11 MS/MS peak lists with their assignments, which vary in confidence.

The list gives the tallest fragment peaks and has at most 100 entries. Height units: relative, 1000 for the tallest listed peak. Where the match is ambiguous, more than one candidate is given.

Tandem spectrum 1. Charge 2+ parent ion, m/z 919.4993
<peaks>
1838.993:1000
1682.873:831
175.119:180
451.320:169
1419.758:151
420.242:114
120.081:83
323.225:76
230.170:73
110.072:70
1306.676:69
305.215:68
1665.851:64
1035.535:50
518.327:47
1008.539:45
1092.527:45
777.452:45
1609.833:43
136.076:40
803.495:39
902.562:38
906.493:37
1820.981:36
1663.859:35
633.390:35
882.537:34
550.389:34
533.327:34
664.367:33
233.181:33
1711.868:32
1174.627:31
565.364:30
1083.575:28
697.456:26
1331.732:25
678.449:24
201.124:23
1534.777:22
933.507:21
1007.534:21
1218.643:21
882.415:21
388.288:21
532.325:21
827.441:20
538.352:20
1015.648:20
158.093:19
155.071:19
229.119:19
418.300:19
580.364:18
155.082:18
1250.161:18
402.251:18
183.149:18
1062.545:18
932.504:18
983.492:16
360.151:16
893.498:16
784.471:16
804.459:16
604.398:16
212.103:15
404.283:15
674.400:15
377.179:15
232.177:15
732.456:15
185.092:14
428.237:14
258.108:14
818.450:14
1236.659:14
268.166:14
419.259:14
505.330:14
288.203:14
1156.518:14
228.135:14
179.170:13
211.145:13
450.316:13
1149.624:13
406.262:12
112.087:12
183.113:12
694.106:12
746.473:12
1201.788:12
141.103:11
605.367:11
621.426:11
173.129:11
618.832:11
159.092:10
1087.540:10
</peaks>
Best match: [TMTpro]-DIMLEELSLLSN[Deamidated]R
Estimated confidence: 80%
Marked peaks: 112.087 (imm(R-NH3)), 158.093 (y1-NH3+), 175.119 (y1+), 305.215 (whole tag), 360.151 (y3-NH3+), 377.179 (y3+), 420.242 (b1+), 505.330 (a2+), 533.327 (b2+), 664.367 (b3+), 777.452 (b4+), 906.493 (b5+), 932.504 (y8+), 1035.535 (b6+), 1174.627 (y10+)

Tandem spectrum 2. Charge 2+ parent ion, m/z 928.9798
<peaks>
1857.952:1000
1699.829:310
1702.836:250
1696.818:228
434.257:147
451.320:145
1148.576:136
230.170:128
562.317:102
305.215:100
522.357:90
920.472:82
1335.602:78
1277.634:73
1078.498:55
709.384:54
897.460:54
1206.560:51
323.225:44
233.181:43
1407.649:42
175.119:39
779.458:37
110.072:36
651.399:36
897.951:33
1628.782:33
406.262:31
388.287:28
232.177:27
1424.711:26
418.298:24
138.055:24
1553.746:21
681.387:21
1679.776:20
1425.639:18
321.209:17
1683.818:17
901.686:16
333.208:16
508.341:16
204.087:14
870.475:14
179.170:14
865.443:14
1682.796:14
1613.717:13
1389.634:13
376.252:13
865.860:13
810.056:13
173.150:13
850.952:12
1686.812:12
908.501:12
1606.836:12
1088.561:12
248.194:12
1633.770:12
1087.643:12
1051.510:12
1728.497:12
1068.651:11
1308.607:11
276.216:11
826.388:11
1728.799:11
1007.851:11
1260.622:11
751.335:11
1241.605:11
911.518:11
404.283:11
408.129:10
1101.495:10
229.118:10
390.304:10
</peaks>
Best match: [TMTpro]-EQFE[Dehydrated]EEQEAK[TMTpro]
Estimated confidence: 45%
Competing matches: [TMTpro]-EQFEE[Dehydrated]EQEAK[TMTpro] (confidence 45%)
The fragments leave the site open.
Marked peaks, taking the likeliest candidate: 305.215 (whole tag), 406.262 (a1+), 434.257 (b1+), 451.320 (y1+), 522.357 (y2+), 562.317 (b2+), 651.399 (y3+), 681.387 (a3+), 709.384 (b3+), 779.458 (y4+), 908.501 (y5+), 920.472 (precursor-NH3++), 1078.498 (b6+), 1148.576 (y7+), 1206.560 (b7+), 1277.634 (y8-H2O+), 1335.602 (b8+)

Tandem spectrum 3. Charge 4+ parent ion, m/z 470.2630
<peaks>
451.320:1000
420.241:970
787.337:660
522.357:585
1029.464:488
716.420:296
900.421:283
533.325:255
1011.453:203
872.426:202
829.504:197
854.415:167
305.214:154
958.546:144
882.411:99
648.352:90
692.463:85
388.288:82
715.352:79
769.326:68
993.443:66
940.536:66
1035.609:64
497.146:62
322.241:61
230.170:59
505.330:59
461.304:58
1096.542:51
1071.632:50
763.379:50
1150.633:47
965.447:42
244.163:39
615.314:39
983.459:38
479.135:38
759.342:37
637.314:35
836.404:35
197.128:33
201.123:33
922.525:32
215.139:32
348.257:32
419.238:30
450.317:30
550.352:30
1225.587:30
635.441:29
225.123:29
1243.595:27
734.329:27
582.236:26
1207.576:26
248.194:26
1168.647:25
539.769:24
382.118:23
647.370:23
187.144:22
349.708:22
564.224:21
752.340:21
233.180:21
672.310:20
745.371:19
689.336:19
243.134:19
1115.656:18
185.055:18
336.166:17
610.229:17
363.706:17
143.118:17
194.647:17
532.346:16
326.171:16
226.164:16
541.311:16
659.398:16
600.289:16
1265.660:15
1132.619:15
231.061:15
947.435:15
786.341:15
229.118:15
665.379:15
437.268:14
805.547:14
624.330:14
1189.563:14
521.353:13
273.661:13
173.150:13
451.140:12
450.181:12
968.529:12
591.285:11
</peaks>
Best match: [TMTpro]-DIDDLEITLAK[TMTpro] with an aluminium ion in place of three protons (+23.958 Da); the site is not settled
Estimated confidence: 45%
Competing matches: [TMTpro]-DIDDLELTLAK[TMTpro], carrying an aluminium ion in place of three protons (+23.958 Da) at an undetermined site (confidence 45%)
I/L variants: identical fragment masses.
Marked peaks, taking the likeliest candidate: 187.144 (internal IT-CO), 197.128 (internal IT-H2O), 201.123 (internal DL-CO), 215.139 (internal IT), 225.123 (internal LE-H2O), 226.164 (y1++), 229.118 (internal DL), 243.134 (internal LE), 305.214 (whole tag), 420.241 (b1+), 451.320 (y1+), 497.146 (internal D[Cation:Al]DLE), 505.330 (a2+), 522.357 (y2+), 533.325 (b2+), 635.441 (y3+), 672.310 (b3+), 759.342 (a4+), 769.326 (b4-H2O+), 787.337 (b4+), 872.426 (a5+), 882.411 (b5-H2O+), 900.421 (b5+), 1011.453 (b6-H2O+), 1029.464 (b6+), 1225.587 (b8-H2O+), 1243.595 (b8+)

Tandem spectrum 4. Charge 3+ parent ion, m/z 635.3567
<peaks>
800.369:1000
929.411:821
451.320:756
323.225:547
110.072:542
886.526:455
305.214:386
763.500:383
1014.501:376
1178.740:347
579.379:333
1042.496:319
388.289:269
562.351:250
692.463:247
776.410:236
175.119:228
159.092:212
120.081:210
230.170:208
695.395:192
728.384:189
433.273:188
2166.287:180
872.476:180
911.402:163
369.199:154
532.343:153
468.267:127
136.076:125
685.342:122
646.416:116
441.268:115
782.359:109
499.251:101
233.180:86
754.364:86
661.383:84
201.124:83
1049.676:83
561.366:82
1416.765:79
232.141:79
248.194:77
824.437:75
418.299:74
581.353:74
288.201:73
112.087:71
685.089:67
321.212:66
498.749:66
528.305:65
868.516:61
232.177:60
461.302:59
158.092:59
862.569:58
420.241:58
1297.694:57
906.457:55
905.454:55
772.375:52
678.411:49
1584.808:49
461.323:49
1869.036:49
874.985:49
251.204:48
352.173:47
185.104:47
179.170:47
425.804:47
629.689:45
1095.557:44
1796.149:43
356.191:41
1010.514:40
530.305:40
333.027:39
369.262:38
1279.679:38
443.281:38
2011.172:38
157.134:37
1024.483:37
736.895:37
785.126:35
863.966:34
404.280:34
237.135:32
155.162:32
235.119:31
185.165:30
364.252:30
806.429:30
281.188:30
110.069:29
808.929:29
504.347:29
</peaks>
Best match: [TMTpro]-QVEDELVALQK[TMTpro] and an aluminium ion in place of three protons (+23.958 Da), position not fixed by the fragments
Estimated confidence: 90%
Marked peaks: 305.214 (whole tag), 433.273 (b1+), 451.320 (y1+), 504.347 (a2+), 532.343 (b2+), 561.366 (y2-H2O+), 562.351 (y2-NH3+), 579.379 (y2+), 685.342 (b3+), 692.463 (y3+), 763.500 (y4+), 772.375 (a4+), 782.359 (b4-H2O+), 800.369 (b4+), 862.569 (y5+), 911.402 (b5-H2O+), 929.411 (b5+), 1014.501 (a6+), 1024.483 (b6-H2O+), 1042.496 (b6+)

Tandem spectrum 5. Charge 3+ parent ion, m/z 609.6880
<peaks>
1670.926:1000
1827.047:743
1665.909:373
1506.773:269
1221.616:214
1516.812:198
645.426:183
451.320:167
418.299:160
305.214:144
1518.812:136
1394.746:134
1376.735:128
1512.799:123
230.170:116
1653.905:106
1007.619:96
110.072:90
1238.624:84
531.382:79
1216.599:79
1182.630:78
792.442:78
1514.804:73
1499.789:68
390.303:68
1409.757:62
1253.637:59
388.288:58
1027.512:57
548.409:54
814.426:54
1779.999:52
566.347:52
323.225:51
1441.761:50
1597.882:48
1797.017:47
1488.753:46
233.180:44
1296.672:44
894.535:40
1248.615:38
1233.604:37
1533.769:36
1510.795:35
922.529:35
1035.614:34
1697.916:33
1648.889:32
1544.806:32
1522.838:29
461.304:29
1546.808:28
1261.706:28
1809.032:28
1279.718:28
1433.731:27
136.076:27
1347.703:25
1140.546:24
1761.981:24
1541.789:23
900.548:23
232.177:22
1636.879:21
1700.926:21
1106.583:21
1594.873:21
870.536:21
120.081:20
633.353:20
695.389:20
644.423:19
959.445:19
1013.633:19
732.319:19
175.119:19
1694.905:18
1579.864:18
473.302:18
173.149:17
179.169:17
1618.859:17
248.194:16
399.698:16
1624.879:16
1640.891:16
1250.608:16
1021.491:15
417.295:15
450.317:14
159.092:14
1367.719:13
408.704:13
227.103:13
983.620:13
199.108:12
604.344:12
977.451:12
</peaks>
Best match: [TMTpro]-ILNPSAIPEDK[TMTpro] with a sodium ion in place of a proton (+21.982 Da) (unlocalised)
Estimated confidence: 90%
Marked peaks: 305.214 (whole tag), 390.303 (a1+), 418.299 (b1+), 451.320 (y1+), 531.382 (b2+), 566.347 (y2+), 645.426 (b3+), 814.426 (y4+), 900.548 (b6+), 1013.633 (b7+), 1182.630 (y8+), 1261.706 (b9+), 1296.672 (y9+), 1376.735 (b10+), 1409.757 (y10+), 1827.047 (precursor+)

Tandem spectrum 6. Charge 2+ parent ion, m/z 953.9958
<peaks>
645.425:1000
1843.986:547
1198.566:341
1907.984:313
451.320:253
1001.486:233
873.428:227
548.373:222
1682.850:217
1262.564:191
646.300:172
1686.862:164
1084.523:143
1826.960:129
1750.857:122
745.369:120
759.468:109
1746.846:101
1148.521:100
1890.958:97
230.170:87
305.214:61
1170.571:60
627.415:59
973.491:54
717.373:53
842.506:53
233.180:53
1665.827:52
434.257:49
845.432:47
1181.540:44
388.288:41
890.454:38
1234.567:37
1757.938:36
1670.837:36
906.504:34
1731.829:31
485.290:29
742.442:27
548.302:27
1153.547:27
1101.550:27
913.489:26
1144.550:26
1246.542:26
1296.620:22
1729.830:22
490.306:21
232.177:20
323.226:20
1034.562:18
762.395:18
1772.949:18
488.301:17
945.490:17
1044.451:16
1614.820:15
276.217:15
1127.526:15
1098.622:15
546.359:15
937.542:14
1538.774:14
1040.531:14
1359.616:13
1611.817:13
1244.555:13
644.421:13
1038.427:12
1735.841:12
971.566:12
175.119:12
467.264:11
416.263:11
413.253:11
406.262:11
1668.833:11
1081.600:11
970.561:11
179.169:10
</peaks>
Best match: [TMTpro]-ED[Dehydrated]DVQQM[Oxidation]NPPK[TMTpro]
Estimated confidence: 45%
Competing matches: [TMTpro]-EDD[Dehydrated]VQQM[Oxidation]NPPK[TMTpro] (confidence 40%)
The fragments leave the site open.
Marked peaks, taking the likeliest candidate: 305.214 (whole tag), 406.262 (a1+), 434.257 (b1+), 451.320 (y1+), 548.373 (y2+), 627.415 (y3-H2O+), 645.425 (y3+), 646.300 (b3+), 717.373 (a4+), 742.442 (y4-NH3+), 745.369 (b4+), 759.468 (y4+), 842.506 (y5-CH4SO+), 845.432 (a5+), 873.428 (b5+), 906.504 (y5+), 945.490 (precursor-NH3++), 970.561 (y6-CH4SO+), 971.566 (y6-CH4SO+ isotope), 973.491 (a6+), 1001.486 (b6+), 1034.562 (y6+), 1084.523 (b7-CH4SO+), 1098.622 (y7-CH4SO+), 1148.521 (b7+), 1198.566 (b8-CH4SO+), 1234.567 (a8+), 1244.555 (b8-H2O+), 1262.564 (b8+), 1359.616 (b9+)

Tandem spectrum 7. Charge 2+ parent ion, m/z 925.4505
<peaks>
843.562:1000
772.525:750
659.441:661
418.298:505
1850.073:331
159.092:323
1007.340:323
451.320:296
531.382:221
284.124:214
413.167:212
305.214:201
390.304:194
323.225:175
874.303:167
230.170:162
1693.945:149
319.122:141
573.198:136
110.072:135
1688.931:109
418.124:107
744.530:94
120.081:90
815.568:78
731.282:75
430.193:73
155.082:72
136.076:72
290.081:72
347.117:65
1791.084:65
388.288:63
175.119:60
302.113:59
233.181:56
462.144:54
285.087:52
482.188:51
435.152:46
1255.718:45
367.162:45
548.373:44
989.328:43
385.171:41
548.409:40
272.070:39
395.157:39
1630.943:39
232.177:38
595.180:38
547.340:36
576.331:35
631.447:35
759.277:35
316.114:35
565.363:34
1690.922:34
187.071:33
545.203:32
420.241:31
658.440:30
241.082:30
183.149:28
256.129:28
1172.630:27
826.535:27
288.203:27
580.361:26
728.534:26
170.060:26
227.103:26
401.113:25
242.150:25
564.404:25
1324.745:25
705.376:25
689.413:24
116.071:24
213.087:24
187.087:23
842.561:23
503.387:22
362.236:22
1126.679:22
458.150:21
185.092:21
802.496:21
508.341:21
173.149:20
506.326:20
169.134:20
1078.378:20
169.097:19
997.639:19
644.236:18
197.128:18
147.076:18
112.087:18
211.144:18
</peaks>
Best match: [TMTpro]-ILQLAPGEEC[Carbamidomethyl]WDN[Deamidated]
Estimated confidence: 99%
Marked peaks: 155.082 (internal PG), 159.092 (imm(W)), 169.097 (internal AP), 187.071 (internal GE), 242.150 (internal LQ), 272.070 (internal EC[Carbamidomethyl]-H2O), 284.124 (internal PGE), 290.081 (internal EC[Carbamidomethyl]), 302.113 (internal WD), 305.214 (whole tag), 316.114 (internal GEE), 319.122 (internal C[Carbamidomethyl]W-CO), 347.117 (internal C[Carbamidomethyl]W), 390.304 (a1+), 413.167 (internal PGEE), 418.124 (y3-NH3+), 418.298 (b1+), 435.152 (y3+), 462.144 (internal C[Carbamidomethyl]WD), 503.387 (a2+), 531.382 (b2+), 573.198 (internal PGEEC[Carbamidomethyl]), 595.180 (y4+), 631.447 (a3+), 659.441 (b3+), 744.530 (a4+), 759.277 (internal PGEEC[Carbamidomethyl]W), 772.525 (b4+), 815.568 (a5+), 826.535 (b5-NH3+), 843.562 (b5+), 989.328 (y8-H2O+), 997.639 (b7+), 1007.340 (y8+), 1078.378 (y9+), 1126.679 (b8+), 1255.718 (b9+)

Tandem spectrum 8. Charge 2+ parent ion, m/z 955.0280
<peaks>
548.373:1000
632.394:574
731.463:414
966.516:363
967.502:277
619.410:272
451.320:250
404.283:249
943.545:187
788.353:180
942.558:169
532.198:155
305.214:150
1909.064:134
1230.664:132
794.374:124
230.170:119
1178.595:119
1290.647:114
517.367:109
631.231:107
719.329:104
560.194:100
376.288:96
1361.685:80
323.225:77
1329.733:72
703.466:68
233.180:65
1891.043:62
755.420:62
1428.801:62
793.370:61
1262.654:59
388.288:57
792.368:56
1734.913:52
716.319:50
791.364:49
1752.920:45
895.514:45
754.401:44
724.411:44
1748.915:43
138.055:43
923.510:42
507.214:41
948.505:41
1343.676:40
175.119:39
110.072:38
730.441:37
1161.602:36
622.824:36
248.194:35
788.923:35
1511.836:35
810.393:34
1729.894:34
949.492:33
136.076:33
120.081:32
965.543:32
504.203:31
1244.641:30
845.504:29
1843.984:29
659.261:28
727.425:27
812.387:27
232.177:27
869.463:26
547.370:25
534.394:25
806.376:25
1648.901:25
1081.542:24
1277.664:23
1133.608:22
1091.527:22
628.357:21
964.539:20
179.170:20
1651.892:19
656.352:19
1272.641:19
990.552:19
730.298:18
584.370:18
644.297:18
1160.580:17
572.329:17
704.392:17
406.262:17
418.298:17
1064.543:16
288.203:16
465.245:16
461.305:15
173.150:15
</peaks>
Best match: [TMTpro]-VIDVPDPPEAPK[TMTpro], carrying an aluminium ion in place of three protons (+23.958 Da) at an undetermined site
Estimated confidence: 90%
Marked peaks: 305.214 (whole tag), 376.288 (a1+), 404.283 (b1+), 451.320 (y1+), 517.367 (b2+), 548.373 (y2+), 560.194 (internal PD[Cation:Al]PPE), 619.410 (y3+), 631.231 (internal PD[Cation:Al]PPEA), 632.394 (b3+), 703.466 (a4+), 730.441 (y4-H2O+), 731.463 (b4+), 845.504 (y5+), 942.558 (y6+), 949.492 (b6-H2O+), 967.502 (b6+), 1064.543 (b7+), 1081.542 (y7+), 1133.608 (a8+), 1160.580 (y8-H2O+), 1161.602 (b8+), 1178.595 (y8+), 1262.654 (a9+), 1272.641 (b9-H2O+), 1277.664 (y9+), 1290.647 (b9+), 1343.676 (b10-H2O+), 1361.685 (b10+)

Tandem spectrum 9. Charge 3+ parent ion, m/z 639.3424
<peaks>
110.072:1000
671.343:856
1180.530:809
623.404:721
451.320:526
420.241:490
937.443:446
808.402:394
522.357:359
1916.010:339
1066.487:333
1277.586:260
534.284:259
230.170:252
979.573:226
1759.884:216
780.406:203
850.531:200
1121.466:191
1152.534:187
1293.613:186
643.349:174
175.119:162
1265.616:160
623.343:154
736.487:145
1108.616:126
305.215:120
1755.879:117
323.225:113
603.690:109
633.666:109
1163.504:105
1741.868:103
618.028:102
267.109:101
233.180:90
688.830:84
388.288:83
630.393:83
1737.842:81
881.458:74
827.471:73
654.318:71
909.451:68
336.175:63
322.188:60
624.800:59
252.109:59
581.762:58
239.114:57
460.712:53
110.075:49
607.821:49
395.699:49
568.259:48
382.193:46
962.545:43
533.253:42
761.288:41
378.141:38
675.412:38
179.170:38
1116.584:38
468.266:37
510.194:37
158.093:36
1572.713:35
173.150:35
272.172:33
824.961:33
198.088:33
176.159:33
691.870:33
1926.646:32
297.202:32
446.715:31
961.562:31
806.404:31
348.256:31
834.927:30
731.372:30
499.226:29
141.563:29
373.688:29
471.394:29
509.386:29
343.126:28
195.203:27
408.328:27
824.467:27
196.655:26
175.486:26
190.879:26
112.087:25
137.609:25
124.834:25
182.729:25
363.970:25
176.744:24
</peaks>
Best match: [TMTpro]-N[Deamidated]NHHEENITAK[TMTpro]
Estimated confidence: 98%
Marked peaks: 110.072 (imm(H)), 239.114 (internal HE-CO), 252.109 (internal NH), 267.109 (internal HE), 305.215 (whole tag), 336.175 (b3++), 395.699 (b4-H2O++), 420.241 (b1+), 451.320 (y1+), 460.712 (b5-NH3++), 510.194 (internal HEEN), 522.357 (y2+), 534.284 (b2+), 581.762 (b7-H2O++), 623.343 (y8++), 623.404 (y3+), 633.666 (precursor-NH3+++), 643.349 (a3+), 654.318 (b3-NH3+), 671.343 (b3+), 688.830 (b9-H2O++), 691.870 (y9++), 736.487 (y4+), 780.406 (a4+), 808.402 (b4+), 850.531 (y5+), 909.451 (a5+), 937.443 (b5+), 961.562 (y6-H2O+), 962.545 (y6-NH3+), 979.573 (y6+), 1066.487 (b6+), 1108.616 (y7+), 1152.534 (a7+), 1163.504 (b7-NH3+), 1180.530 (b7+), 1265.616 (a8+), 1293.613 (b8+), 1916.010 (precursor+)

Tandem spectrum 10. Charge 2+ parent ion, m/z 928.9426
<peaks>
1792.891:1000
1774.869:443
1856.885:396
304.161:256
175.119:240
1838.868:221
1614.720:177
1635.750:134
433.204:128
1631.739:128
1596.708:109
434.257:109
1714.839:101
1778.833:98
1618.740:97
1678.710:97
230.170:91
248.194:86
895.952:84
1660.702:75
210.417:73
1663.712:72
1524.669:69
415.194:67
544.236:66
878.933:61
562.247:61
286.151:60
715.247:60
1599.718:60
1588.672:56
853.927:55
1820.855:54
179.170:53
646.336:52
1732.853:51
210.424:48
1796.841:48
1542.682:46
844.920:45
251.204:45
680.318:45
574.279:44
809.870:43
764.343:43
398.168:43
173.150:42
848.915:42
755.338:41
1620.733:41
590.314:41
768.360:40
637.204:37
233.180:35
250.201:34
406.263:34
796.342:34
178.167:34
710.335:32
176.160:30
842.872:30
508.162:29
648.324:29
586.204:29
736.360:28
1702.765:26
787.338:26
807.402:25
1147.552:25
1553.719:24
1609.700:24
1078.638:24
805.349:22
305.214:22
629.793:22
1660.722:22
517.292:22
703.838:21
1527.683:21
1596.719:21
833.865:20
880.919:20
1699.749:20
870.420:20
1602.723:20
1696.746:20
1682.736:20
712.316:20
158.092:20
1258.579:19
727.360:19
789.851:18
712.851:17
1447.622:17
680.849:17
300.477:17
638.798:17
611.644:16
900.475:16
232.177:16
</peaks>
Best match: [TMTpro]-EM[Oxidation]EK[TMTpro]EEEER, carrying an aluminium ion in place of three protons (+23.958 Da) at an undetermined site
Estimated confidence: 90%
Marked peaks: 158.092 (y1-NH3+), 175.119 (y1+), 286.151 (y2-H2O+), 304.161 (y2+), 305.214 (whole tag), 406.263 (a1+), 415.194 (y3-H2O+), 433.204 (y3+), 434.257 (b1+), 517.292 (b2-CH4SO+), 544.236 (y4-H2O+), 562.247 (y4+), 574.279 (y6++), 629.793 (y7-H2O++), 638.798 (y7++), 646.336 (b3-CH4SO+), 648.324 (b5++), 680.318 (y8-CH4SO++), 703.838 (b6-H2O++), 710.335 (b3+), 712.316 (y8++), 712.851 (b6++), 715.247 (y5+), 768.360 (b7-H2O++), 1078.638 (b4-CH4SO+), 1147.552 (y6+), 1258.579 (y7-H2O+), 1553.719 (b7+), 1856.885 (precursor+)

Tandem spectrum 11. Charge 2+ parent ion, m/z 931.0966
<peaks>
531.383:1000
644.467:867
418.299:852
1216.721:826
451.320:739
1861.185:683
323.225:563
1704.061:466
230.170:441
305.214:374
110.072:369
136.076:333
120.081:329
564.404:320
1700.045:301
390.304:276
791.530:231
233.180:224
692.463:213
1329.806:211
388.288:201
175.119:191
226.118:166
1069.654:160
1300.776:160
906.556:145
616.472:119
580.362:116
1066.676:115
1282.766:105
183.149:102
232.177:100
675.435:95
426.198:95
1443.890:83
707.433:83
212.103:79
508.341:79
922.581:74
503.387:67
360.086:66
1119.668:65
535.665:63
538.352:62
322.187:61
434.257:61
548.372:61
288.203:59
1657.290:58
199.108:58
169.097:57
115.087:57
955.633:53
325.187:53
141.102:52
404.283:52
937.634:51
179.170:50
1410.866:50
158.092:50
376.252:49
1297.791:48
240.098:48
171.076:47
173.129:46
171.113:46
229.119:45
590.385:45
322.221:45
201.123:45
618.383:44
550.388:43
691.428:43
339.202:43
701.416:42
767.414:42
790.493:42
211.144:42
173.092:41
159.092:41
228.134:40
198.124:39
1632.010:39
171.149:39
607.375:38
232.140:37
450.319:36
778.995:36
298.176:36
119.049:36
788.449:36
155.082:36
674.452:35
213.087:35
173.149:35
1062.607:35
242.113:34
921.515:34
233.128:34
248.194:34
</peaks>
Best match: [TMTpro]-LILPNVDVQLK[TMTpro] isolated at M+1
Estimated confidence: 99%
Marked peaks: 183.149 (internal LP-CO), 211.144 (internal LP), 212.103 (internal PN), 228.134 (internal VQ), 305.214 (whole tag), 325.187 (internal LPN), 390.304 (a1+), 418.299 (b1+), 426.198 (internal PNVD), 451.320 (y1+), 503.387 (a2+), 531.383 (b2+), 564.404 (y2+), 616.472 (a3+), 644.467 (b3+), 674.452 (y3-H2O+), 675.435 (y3-NH3+), 692.463 (y3+), 791.530 (y4+), 906.556 (y5+), 1069.654 (b7+), 1119.668 (y7+), 1216.721 (y8+), 1329.806 (y9+)

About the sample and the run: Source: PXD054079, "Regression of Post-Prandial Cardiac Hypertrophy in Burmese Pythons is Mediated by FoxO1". In terms of species, the sample is from Python bivittatus. Peptides were generated by digestion with trypsin. Run on Q Exactive HF-X. Peaks come from MaxQuant's processed lists, in which most multiply charged fragments are given as 1+.